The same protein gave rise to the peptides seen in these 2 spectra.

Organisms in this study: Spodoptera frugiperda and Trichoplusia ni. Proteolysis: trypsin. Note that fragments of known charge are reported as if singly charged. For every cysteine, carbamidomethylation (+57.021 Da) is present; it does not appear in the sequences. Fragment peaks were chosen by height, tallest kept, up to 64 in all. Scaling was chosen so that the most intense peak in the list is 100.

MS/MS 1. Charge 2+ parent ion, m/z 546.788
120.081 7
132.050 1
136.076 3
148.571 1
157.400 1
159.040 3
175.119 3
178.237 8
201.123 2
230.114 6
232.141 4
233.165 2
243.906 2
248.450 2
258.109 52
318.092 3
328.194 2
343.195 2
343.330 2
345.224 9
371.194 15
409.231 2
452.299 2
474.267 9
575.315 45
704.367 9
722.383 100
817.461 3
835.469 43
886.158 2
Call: (carb)-DVLFTELGR (confidence 85%)
Peaks accounted for:
120.081 7 imm F
132.050 1 ?
136.076 3 ?
148.571 1 ?
157.400 1 ?
159.040 3 b1
175.119 3 y1
178.237 8 ?
201.123 2 ?
230.114 6 a2
232.141 4 y2
233.165 2 ?
243.906 2 ?
248.450 2 ?
258.109 52 b2
318.092 3 ?
328.194 2 ?
343.195 2 a3
343.330 2 ?
345.224 9 y3
371.194 15 b3
409.231 2 y7-H2O^2
452.299 2 ?
474.267 9 y4
575.315 45 y5
704.367 9 y6-H2O
722.383 100 y6
817.461 3 y7-H2O
835.469 43 y7
886.158 2 ?

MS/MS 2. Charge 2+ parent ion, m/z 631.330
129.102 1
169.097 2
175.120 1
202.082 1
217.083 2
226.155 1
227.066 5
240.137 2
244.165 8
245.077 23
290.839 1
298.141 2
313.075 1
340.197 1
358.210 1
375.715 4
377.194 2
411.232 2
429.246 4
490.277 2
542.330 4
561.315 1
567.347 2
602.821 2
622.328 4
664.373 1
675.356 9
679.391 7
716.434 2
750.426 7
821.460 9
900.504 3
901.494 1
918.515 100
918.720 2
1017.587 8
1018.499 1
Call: EDVPAAHIANPK (confidence 99%)
Peaks accounted for:
129.102 1 y1-H2O
169.097 2 int PA
175.120 1 ?
202.082 1 ?
217.083 2 a2
226.155 1 y2-H2O
227.066 5 b2-H2O
240.137 2 int PAA
244.165 8 y2
245.077 23 b2
290.839 1 ?
298.141 2 ?
313.075 1 ?
340.197 1 y6^2
358.210 1 y3
375.715 4 y7^2
377.194 2 int PAAH
411.232 2 y8^2
429.246 4 y4
490.277 2 int PAAHI
542.330 4 y5
561.315 1 int PAAHIA
567.347 2 ?
602.821 2 ?
622.328 4 precursor-H2O^2
664.373 1 ?
675.356 9 ?
679.391 7 y6
716.434 2 ?
750.426 7 y7
821.460 9 y8
900.504 3 ?
901.494 1 y9-NH3
918.515 100 y9
918.720 2 ?
1017.587 8 y10
1018.499 1 b10

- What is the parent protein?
  Phenylalanine--tRNA ligase beta subunit (LOC113507104, A0A7E5WY30, Trichoplusia ni).

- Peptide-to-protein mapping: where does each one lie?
  DVLFTELGR (9-17), EDVPAAHIANPK (429-440).

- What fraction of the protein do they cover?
  21 of 585 amino acid residues (4%).